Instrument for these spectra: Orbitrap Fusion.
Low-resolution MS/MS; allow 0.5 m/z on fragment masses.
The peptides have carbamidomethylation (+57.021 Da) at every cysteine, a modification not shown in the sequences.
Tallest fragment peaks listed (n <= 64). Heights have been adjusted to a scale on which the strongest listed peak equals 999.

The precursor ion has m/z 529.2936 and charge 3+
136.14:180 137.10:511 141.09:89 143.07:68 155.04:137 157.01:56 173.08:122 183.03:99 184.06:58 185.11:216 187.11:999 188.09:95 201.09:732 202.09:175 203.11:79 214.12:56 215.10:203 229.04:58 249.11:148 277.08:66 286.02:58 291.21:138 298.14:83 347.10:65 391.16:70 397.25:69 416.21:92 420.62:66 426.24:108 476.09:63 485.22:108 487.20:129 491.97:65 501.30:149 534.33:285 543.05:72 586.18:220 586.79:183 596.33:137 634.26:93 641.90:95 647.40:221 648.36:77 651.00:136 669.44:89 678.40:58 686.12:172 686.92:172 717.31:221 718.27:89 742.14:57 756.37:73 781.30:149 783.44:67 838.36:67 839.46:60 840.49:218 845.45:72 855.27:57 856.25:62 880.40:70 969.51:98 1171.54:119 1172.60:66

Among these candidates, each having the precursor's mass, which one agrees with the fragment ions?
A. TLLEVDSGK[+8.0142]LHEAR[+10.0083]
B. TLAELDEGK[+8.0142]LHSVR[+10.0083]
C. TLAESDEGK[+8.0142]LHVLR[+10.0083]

C, peptide TLAESDEGK[+8.0142]LHVLR[+10.0083]. Matched b and y ions per candidate: 4 for A, 8 for B and 17 for C.

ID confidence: 99%
Peak annotations: y1 at 185.11, y2 at 298.14, y4 at 534.33, y5 at 647.40, y6 at 783.44, y7 at 840.49, y7(2+) at 420.62, y8 at 969.51, y9(2+) at 543.05, y11(2+) at 651.00, b2 at 215.10, b3 at 286.02, y11-18(2+) at 641.90, a2 at 187.11, y8(2+) or b5-17 at 485.22, y10(2+) or b11-18(2+) at 586.18, y10 or b11-18 at 1171.54, y5 isotope at 648.36